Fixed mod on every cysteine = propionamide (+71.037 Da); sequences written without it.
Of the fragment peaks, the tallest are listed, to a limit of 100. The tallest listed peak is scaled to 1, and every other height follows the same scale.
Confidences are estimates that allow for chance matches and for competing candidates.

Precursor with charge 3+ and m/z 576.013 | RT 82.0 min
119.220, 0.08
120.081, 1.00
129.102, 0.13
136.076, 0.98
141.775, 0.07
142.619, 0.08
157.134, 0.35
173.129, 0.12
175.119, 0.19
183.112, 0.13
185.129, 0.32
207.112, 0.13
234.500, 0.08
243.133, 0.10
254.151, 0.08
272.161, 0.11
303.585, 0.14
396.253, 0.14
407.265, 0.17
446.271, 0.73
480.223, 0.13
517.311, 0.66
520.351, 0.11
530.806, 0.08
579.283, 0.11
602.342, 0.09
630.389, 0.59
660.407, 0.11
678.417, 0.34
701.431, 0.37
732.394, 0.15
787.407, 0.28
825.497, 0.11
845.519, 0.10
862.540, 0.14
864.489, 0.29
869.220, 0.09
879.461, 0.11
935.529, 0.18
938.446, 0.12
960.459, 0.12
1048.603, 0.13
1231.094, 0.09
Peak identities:
y1 +R	175.119
y4 +GTI	446.271
y5 +A	517.311
y6 +I	630.389
y7 +A	701.431
y8 +Y	864.489
y9 +A	935.529
y10 +I	1048.603
b2 +LA	185.129
b3 +S	272.161
b7	678.417
b9 +IA	862.540
b3-H2O	254.151
b7-H2O	660.407
a2	157.134
internal-PPLV	407.265
internal-PPLVI	520.351
immonium Y	136.076
Shortlist:
#1 LASPPLVIAYAIAGTIR (secure, 99%)
Modified residues: none; Monoisotopic mass: 1725.0189 Da; Explained intensity: 61%; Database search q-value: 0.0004; Species: Bos taurus; Measured neutral mass: 1725.017 Da; Stretches of unproven order: L1-A2, P4-V7, G14-I16

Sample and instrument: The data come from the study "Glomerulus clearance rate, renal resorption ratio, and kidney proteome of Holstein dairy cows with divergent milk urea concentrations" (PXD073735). Biological source: Bos taurus. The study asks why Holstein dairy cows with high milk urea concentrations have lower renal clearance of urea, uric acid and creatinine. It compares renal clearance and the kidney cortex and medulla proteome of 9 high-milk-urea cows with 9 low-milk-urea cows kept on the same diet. Kidney cortex and medulla powder was lysed, separated by SDS-PAGE, and each lane cut into 10 slices for in-gel trypsin digestion. Peptides were run on EASY-nLC 1200 C18 nanoLC with a Q Exactive HF Orbitrap; slice data merged per animal. Experimental condition: strain: German Holstein; material: kidney cortex and medulla; medium: total mixed ration, 15% crude protein. Digest: trypsin. Spectrometer: Q Exactive HF.